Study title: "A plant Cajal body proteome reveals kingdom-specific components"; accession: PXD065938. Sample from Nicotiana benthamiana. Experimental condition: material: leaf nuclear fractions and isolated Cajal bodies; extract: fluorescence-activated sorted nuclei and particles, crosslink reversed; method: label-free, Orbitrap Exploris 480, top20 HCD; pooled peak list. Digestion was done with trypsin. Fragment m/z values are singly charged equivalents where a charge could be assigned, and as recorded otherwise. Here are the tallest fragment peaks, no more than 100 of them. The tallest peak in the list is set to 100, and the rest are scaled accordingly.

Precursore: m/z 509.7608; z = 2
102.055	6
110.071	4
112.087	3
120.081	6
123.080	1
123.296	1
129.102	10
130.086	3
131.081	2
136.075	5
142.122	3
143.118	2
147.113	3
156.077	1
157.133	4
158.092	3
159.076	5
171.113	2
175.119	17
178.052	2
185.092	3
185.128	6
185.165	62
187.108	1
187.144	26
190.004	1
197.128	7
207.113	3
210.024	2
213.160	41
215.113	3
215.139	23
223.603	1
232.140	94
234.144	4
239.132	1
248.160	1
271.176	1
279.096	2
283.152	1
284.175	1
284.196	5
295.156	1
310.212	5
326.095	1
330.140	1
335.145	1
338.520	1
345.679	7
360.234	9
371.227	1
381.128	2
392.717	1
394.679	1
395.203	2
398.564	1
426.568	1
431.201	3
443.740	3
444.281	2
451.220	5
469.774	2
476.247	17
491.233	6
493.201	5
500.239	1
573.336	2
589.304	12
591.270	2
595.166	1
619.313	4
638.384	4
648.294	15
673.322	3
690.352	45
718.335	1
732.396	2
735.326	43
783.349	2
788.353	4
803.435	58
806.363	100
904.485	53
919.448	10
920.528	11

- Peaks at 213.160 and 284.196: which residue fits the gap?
  The two peaks differ by 71.036; this matches alanine (A), residue mass 71.037.

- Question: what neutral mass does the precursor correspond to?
  With 1.00728 as the proton mass, (m/z − 1.00728) × 2 = 1017.507 Da.

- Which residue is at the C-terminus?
  Arginine [R].

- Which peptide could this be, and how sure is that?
  1. VLASGN[Deamidated]ATER (99%)

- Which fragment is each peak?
  102.06 (E immonium), 112.09 (R-NH3 immonium), 158.09 (y(1)-NH3+), 175.12 (y(1)+), 185.17 (a(2)+), 213.16 (b(2)+), 284.20 (b(3)+), 371.23 (b(4)+), 394.68 (y(8)-H2O++), 451.22 (y(9)-H2O++), 476.25 (y(4)+), 591.27 (y(5)+), 648.29 (y(6)+), 735.33 (y(7)+), 788.35 (y(8)-H2O+), 806.36 (y(8)+), 919.45 (y(9)+)

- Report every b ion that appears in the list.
  b2, b3 and b4.